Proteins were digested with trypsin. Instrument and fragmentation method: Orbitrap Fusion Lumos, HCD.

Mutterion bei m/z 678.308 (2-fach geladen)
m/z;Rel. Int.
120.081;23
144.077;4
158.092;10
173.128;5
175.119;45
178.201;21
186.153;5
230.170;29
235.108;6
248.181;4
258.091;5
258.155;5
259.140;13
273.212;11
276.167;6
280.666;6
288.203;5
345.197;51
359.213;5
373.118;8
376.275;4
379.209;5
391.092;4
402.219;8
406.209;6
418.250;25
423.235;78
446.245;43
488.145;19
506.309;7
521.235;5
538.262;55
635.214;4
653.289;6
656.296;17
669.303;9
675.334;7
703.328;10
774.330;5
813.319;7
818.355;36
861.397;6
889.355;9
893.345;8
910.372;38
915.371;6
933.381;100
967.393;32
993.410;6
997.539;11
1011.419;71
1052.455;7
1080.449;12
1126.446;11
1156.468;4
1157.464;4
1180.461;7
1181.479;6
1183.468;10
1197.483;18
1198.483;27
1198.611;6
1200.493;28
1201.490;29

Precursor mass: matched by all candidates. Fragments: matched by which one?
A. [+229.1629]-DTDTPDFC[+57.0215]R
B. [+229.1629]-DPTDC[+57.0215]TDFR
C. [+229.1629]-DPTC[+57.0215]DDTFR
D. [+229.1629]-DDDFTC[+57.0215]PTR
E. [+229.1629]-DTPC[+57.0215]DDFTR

Select E ([+229.1629]-DTPC[+57.0215]DDFTR).

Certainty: 99%
Fragment annotation:
| m/z | ion |
|---|---|
| 120.081 | F immonium |
| 158.092 | y1-NH3+ |
| 175.119 | y1+ |
| 230.170 | whole tag |
| 258.091 | internal PC[+57.0215] |
| 258.155 | y2-H2O+ |
| 259.140 | y2-NH3+ |
| 276.167 | y2+ |
| 345.197 | b1+ |
| 373.118 | internal PC[+57.0215]D |
| 391.092 | internal C[+57.0215]DD |
| 406.209 | y3-NH3+ |
| 418.250 | a2+ |
| 423.235 | y3+ |
| 446.245 | b2+ |
| 488.145 | internal PC[+57.0215]DD |
| 521.235 | y4-NH3+ |
| 538.262 | y4+ |
| 635.214 | internal PC[+57.0215]DDF |
| 653.289 | y5+ |
| 669.303 | prec-H2O++ |
| 675.334 | a4+ |
| 703.328 | b4+ |
| 813.319 | y6+ |
| 818.355 | b5+ |
| 893.345 | y7-NH3+ |
| 910.372 | y7+ |
| 915.371 | b6-H2O+ |
| 933.381 | b6+ |
| 993.410 | y8-H2O+ |
| 1011.419 | y8+ |
| 1052.455 | a7+ |
| 1080.449 | b7+ |